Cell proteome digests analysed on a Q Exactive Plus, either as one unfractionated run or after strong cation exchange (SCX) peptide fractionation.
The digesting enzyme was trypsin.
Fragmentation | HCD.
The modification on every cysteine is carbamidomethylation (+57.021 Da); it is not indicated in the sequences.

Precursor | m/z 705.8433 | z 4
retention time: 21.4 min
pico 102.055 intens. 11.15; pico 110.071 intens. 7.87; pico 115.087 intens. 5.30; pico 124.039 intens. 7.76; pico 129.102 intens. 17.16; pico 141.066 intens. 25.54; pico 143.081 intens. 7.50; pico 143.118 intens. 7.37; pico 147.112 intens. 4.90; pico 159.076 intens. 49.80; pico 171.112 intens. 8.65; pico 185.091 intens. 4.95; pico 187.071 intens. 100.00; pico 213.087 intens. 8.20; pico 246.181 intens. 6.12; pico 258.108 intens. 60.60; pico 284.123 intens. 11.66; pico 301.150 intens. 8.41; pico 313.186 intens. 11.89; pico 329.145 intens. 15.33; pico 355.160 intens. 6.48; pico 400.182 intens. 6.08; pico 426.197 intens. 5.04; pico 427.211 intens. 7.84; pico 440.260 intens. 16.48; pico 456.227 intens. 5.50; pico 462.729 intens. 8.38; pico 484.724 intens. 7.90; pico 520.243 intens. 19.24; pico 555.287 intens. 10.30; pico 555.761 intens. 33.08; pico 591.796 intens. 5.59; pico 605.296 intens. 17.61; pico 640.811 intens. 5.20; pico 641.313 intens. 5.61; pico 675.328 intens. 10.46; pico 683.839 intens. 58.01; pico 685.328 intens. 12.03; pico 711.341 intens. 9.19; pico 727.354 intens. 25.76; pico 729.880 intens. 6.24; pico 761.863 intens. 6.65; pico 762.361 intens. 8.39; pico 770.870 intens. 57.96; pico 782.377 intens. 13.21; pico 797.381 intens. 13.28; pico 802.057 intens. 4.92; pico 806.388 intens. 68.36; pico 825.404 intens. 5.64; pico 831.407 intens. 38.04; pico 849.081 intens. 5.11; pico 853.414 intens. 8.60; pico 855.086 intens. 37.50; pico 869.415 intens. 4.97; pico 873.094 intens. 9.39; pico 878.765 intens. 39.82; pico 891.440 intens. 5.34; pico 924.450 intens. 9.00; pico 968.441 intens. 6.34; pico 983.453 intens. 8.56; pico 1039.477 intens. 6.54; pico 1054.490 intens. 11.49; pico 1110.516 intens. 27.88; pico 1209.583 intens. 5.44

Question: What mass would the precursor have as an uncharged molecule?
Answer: 2819.344 Da, i.e. (m/z − 1.00728) × 4.

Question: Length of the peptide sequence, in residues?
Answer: It contains 29 residues.

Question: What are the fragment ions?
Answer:
- y1, 147.11
- y2, 246.18
- y4, 440.26
- y5, 555.29
- y8, 869.42
- y9, 983.45
- y10, 1054.49
- y11++, 591.80
- y13++, 683.84
- y13+++, 456.23
- y14++, 727.35
- y15++, 770.87
- y16++, 806.39
- y18++, 891.44
- y25+++, 831.41
- y26+++, 855.09
- y27+++, 878.77
- b2, 187.07
- b3, 258.11
- b4, 329.15
- b5, 400.18
- b7, 685.33
- b8, 782.38
- b10, 968.44
- b10++, 484.72
- b11, 1039.48
- b11++, 520.24
- b12, 1110.52
- b12++, 555.76
- b13, 1209.58
- b13++, 605.30
- b14++, 640.81
- y1-H2O, 129.10
- y15-H2O++, 761.86
- y15-NH3++, 762.36
- y16-H2O++, 797.38
- b15-H2O++, 675.33
- a2, 159.08
- a4, 301.15
- internal AA-CO, 115.09
- internal AA, 143.08
- internal AV-CO, 143.12
- internal AV, 171.11
- internal SP, 185.09
- internal PGE, 284.12
- internal PSK, 313.19
- internal PGEA, 355.16
- internal PGEAA, 426.20
- immonium E, 102.06
- immonium H, 110.07
- b14++ iso1, 641.31

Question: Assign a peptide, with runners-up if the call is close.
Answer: GEAAAERPGEAAVASSPSKANGQEN(+0.98)GHVK, 98%

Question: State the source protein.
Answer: Myristoylated alanine-rich C-kinase substrate (MARCKS, P29966), residues 12 to 40.

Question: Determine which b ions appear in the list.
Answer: b2, b3, b4, b5, b7, b8, b10, b11, b12, b13 and b14.